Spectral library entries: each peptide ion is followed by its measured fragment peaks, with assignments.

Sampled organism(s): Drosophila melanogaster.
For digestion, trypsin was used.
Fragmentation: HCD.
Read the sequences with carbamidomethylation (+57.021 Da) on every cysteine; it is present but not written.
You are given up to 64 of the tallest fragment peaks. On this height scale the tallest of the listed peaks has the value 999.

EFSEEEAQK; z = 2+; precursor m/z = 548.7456
(101.0718,70) [Q immonium]
(102.0557,187) [a1]
(110.0722,58)
(120.0815,535) [F immonium]
(129.0977,61)
(129.1029,999) [y1-H2O]
(130.0870,232) [y1-NH3]
(136.0761,105)
(145.0612,72)
(147.1133,366) [y1]
(173.0565,235)
(173.0929,70)
(175.1198,199)
(186.0918,99)
(189.0876,145)
(199.0719,219)
(200.1036,98)
(209.7918,698)
(209.8044,457)
(210.0800,274)
(216.0985,64)
(217.0828,252)
(218.1507,160)
(229.1193,59)
(231.1138,671)
(240.1352,128)
(241.0833,62)
(241.1190,67)
(244.0938,274)
(244.1666,70)
(246.1573,206)
(249.1244,714) [a2]
(257.1620,77) [y2-H2O]
(258.1461,131) [y2-NH3]
(259.0943,68)
(259.1087,215) [b2-H2O]
(275.1726,154) [y2]
(275.2086,67)
(277.1194,59) [b2]
(303.3878,129)
(303.4102,152)
(329.1829,71) [y3-NH3]
(346.1408,129) [b3-H2O]
(346.2097,238) [y3]
(393.7602,58)
(457.1728,123)
(457.2419,74) [y4-H2O]
(475.2526,239) [y4]
(545.3294,70)
(586.2838,114) [y5-H2O]
(604.2960,519) [y5]
(631.3775,103)
(708.4099,88)
(711.3498,62)
(715.3297,126) [y6-H2O]
(733.3395,280) [y6]
(739.3303,121)
(741.3390,84)
(794.4421,75)
(820.3718,727) [y7]
(839.4483,269)
(854.4219,65)
(895.4878,70)
(968.4884,300)
Confidence in the match: very strong

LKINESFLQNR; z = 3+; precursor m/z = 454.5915
(101.0718,48) [Q immonium]
(102.0559,91) [E immonium]
(103.0550,42)
(110.0720,32)
(112.0877,26) [R-NH3 immonium]
(120.0816,875) [F immonium]
(127.0872,42)
(129.1029,364)
(136.0763,35)
(155.0822,26)
(158.0930,42) [y1-NH3]
(159.0923,32)
(171.1135,39)
(175.1198,194) [y1]
(201.1242,27)
(207.1140,75)
(223.1087,43)
(226.0831,30) [int(NE-H2O)]
(228.1354,60) [int(IN)]
(233.1657,93)
(242.1508,40) [int(LQ)]
(242.1875,82) [b2]
(244.0939,62) [int(NE)]
(265.6573,40) [y4++]
(272.1367,111) [y2-NH3]
(289.1629,199) [y2]
(303.3935,92)
(313.1152,33) [int(NES-H2O)]
(331.1258,29) [int(NES)]
(339.2042,34)
(342.1310,30)
(357.1778,59) [int(INE)]
(366.1414,30)
(382.1852,56)
(399.2121,63) [y3-H2O]
(400.1953,191) [y3-NH3]
(417.2222,999) [y3]
(444.2100,39) [int(INES)]
(468.2498,27)
(485.2754,37) [int(KINE)]
(513.2783,86) [y4-NH3]
(530.3069,942) [y4]
(537.2693,28)
(554.2957,31)
(555.2812,30)
(572.3070,55)
(598.3575,73) [b5]
(600.3021,29)
(660.3507,37) [y5-NH3]
(667.3802,83) [b6-H2O]
(668.3721,32)
(675.4812,30)
(677.3760,446) [y5]
(685.3918,129) [b6]
(719.3757,36)
(747.3745,39) [y6-NH3]
(754.4899,48)
(764.4083,91) [y6]
(797.4237,28)
(814.4487,53) [b7-H2O]
(815.4372,38) [b7-NH3]
(832.4606,145) [b7]
(893.4494,26) [y7]
(1007.4913,37) [y8]
Confidence in the match: strong
Other contenders: KLINESFLQNR - very weak

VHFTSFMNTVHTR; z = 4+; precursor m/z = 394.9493
(103.0550,47)
(104.0537,193) [M immonium]
(110.0721,175) [H immonium]
(120.0816,999) [F immonium]
(129.1030,269)
(130.0868,71)
(132.0813,45)
(136.0762,64)
(141.0665,95)
(143.1184,69)
(147.1135,208)
(159.0926,122)
(166.0616,50)
(169.0614,190)
(173.1292,97)
(175.1198,105) [y1]
(177.1028,94)
(186.1241,39)
(187.0870,50)
(200.1401,67)
(201.1242,60)
(203.1190,90)
(205.0980,127)
(209.3061,386)
(209.3187,319)
(220.1091,49)
(235.1084,49)
(237.1357,226) [b2]
(246.0911,49)
(246.1824,206)
(251.1217,51)
(254.1513,128)
(276.1677,67) [y2]
(285.1353,44)
(303.3896,113)
(303.4115,68)
(304.1662,70)
(366.2161,44)
(378.1303,71)
(384.2059,110) [b3]
(413.2269,220) [y3]
(416.2992,72)
(448.2217,51)
(449.1675,53)
(450.2734,495)
(452.2404,127)
(485.2522,44) [b4]
(512.2969,96) [y4]
(516.2908,74)
(517.2427,51)
(536.2643,67)
(545.2392,58)
(545.3426,151)
(549.3427,117)
(554.2742,55) [b5-H2O]
(563.2471,94)
(572.2850,44) [b5]
(613.3447,139) [y5]
(616.2749,52)
(620.3782,70)
(634.2858,144)
(677.4017,98)
(727.3885,190) [y6]
(731.4247,41)
Confidence in the match: very strong

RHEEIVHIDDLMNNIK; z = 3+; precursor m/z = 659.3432
(101.0717,134)
(102.0559,70) [E immonium]
(110.0721,999) [H immonium]
(120.0814,307)
(129.0664,57)
(129.1029,415) [y1-H2O]
(130.0869,145) [y1-NH3]
(136.0764,283)
(147.1136,257) [y1]
(156.0773,68)
(169.1346,105)
(171.1505,56)
(173.1291,125)
(175.1197,144)
(185.1655,114)
(187.1078,77)
(197.1291,180)
(199.1450,64)
(199.1819,224)
(200.1398,67)
(201.1240,180)
(210.1672,737)
(210.1799,402)
(211.1089,60)
(213.0877,56)
(213.1605,112)
(217.1350,88)
(227.1763,155)
(229.1193,59)
(229.1920,59)
(245.1303,68)
(258.1453,54)
(285.1353,90)
(288.2032,66)
(298.2127,62)
(303.3957,299)
(316.1676,56)
(346.2143,57)
(451.2378,135) [b7++]
(501.2122,67)
(552.2546,92) [b4]
(618.3294,152)
(622.8066,120) [b10++]
(663.3361,55)
(665.3411,119) [b5]
(679.3464,78) [b11++]
(717.2874,74)
(736.4156,103) [a6]
(764.4073,484) [b6]
(801.8895,66) [b13++]
(818.4456,76)
(832.4448,57)
(847.4310,86) [y7]
(858.9114,105) [b14++]
(874.4509,163)
(894.4742,57)
(901.4691,108) [b7]
(962.4659,234) [y8]
(1008.5334,144)
(1026.6025,83)
(1075.5477,117) [y9]
(1090.5988,71)
(1105.5791,57)
(1120.5952,69)
Confidence in the match: very strong

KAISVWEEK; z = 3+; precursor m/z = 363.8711
(102.0556,117) [E immonium]
(110.0720,185)
(120.0663,158)
(120.0815,920)
(129.1029,999) [y1-H2O]
(130.0657,292)
(130.0868,352) [y1-NH3]
(132.0815,174)
(136.0763,333)
(141.1028,145)
(147.1134,589) [y1]
(153.1027,106)
(159.0923,902) [W immonium]
(170.0607,707)
(171.1135,150)
(173.1292,178)
(175.1198,248)
(177.1030,92)
(183.1498,78)
(187.0873,179)
(197.1292,292)
(200.1400,154) [b2]
(209.3806,431)
(209.3945,296)
(209.4036,225)
(215.1400,225)
(216.1023,93)
(227.1036,149)
(233.1659,347)
(240.1352,81)
(243.6508,208)
(258.1460,367) [y2-H2O]
(260.1978,255)
(269.1615,82)
(276.1566,312) [y2]
(287.1723,83)
(287.6297,100) [y4-NH3++]
(294.1818,79)
(295.2140,83) [b3-H2O]
(299.1039,94)
(303.3981,200)
(313.2242,150) [b3]
(316.1299,126)
(327.7141,85)
(328.2143,120)
(359.2413,80)
(382.2463,533) [b4-H2O]
(385.2569,101)
(387.1888,549) [y3-H2O]
(400.2571,528) [b4]
(405.1992,213) [y3]
(465.2838,201)
(467.2943,134)
(481.3162,125) [b5-H2O]
(486.2944,319)
(499.3257,213) [b5]
(555.3640,109)
(556.3666,124)
(557.3684,213)
(559.3210,212)
(574.2518,77) [y4-NH3]
(591.2794,562) [y4]
(612.3505,266)
(760.4379,95)
Confidence in the match: very strong

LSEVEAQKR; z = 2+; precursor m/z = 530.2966
(101.0720,58) [Q immonium]
(102.0557,48) [E immonium]
(110.0721,100)
(120.5410,42)
(129.0666,48)
(129.1029,210)
(130.0506,83)
(130.0867,89)
(133.2255,42)
(142.9508,43)
(145.0979,52)
(147.0769,98)
(147.1135,114)
(158.1706,50)
(175.1203,260) [y1]
(183.1137,103) [b2-H2O]
(201.1249,102) [b2]
(206.4713,43)
(209.6427,79)
(209.6520,999)
(209.6648,588)
(213.0874,54)
(216.0985,139)
(220.0764,62)
(245.7671,44)
(257.8458,52)
(258.1111,63)
(258.1461,82)
(303.3843,84)
(303.4051,336)
(312.1697,73)
(324.1336,52)
(338.7535,46)
(345.2153,61)
(345.9089,49)
(401.2060,51)
(486.2875,114)
(502.3114,69) [y4]
(512.3008,50)
(513.2861,50)
(601.3193,47) [a6]
(612.9497,48)
(614.3549,80)
(617.3003,49)
(629.3156,68) [b6]
(631.3549,197) [y5]
(730.4259,163) [y6]
(775.3906,68)
(946.5013,67) [y8]
Confidence in the match: very strong